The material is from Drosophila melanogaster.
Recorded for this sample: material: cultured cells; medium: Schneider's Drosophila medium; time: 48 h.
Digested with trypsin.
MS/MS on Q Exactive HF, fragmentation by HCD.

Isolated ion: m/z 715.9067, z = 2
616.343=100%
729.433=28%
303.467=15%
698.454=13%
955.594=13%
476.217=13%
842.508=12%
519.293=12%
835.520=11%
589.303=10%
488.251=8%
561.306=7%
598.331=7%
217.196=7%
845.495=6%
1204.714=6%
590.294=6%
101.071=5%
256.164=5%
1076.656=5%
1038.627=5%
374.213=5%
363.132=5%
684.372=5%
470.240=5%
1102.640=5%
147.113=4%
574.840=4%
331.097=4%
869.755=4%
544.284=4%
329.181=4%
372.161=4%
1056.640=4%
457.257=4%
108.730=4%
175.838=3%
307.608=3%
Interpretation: ISQM[Oxidation]LILPPFQK
Confidence in the match: very high, 99%
Close rivals: n/a
Modified residues: oxidation on M4
Formula: C67H111N15O17S
Monoisotopic mass: 1429.8003 Da
Bond coverage: 7 of 11
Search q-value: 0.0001
Residues the ladder does not order: I1-Q3, P9-Q11
Labelled peaks:
616.343=100% (y5)
729.433=28% (y6)
303.467=15% (?)
698.454=13% (?)
955.594=13% (y8)
476.217=13% (b4)
842.508=12% (y7)
519.293=12% (y4)
835.520=11% (?)
589.303=10% (b5)
488.251=8% (?)
561.306=7% (a5)
598.331=7% (?)
217.196=7% (?)
845.495=6% (?)
1204.714=6% (?)
590.294=6% (?)
101.071=5% (imm(Q))
256.164=5% (?)
1076.656=5% (?)
1038.627=5% (?)
374.213=5% (M[Oxidation]LI internal)
363.132=5% (SQM[Oxidation] internal)
684.372=5% (b6-18)
470.240=5% (PPFQ internal)
1102.640=5% (y9)
147.113=4% (y1)
574.840=4% (?)
331.097=4% (?)
869.755=4% (?)
544.284=4% (?)
329.181=4% (b3)
372.161=4% (?)
1056.640=4% (?)
457.257=4% (?)
108.730=4% (?)
175.838=3% (?)
307.608=3% (?)